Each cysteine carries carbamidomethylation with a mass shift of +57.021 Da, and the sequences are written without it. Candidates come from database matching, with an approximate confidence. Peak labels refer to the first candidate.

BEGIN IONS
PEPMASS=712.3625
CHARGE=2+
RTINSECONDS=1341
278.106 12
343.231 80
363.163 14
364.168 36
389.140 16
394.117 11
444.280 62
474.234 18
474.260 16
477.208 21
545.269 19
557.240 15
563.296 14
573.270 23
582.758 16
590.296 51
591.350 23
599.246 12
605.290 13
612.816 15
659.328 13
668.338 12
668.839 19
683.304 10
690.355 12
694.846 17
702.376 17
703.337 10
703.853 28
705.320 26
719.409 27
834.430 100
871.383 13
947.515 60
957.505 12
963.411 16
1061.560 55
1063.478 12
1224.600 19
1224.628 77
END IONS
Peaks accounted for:
  343.23 y_3
  444.28 y_4
  591.35 y_5
  719.41 y_6
  834.43 y_7
  947.52 y_8
  474.26 y_8 2+
  1061.56 y_9
  1224.63 y_10
  612.82 y_10 2+
  363.16 b_3
  477.21 b_4
  590.30 b_5
  705.32 b_6
  702.38 y_6-NH3
  668.34 y_11-NH3 2+
  573.27 b_5-NH3
  963.41 b_8-NH3
  1063.48 b_9-H2O
  703.85 parent-NH3 2+
  474.23 QFTP internal
  668.84 y_11-NH3 2+ M+1
Candidates, best first: {"AQYNLDQFTPVK": "very high"}
Molecular formula: C65H98N16O20; Explained intensity: 74%; Bonds covered: 8 of 11; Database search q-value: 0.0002; Species: Homo sapiens; Precursor neutral mass: 1422.710 Da

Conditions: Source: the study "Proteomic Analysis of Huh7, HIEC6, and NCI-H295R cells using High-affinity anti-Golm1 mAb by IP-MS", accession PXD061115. Sample origin: Homo sapiens. Sample conditions: strain: NCI-H295R; treatment: control IgG pull-down; extract: immunoprecipitation. Enzyme: trypsin. Analysis was carried out on Bruker Daltonics timsTOF series.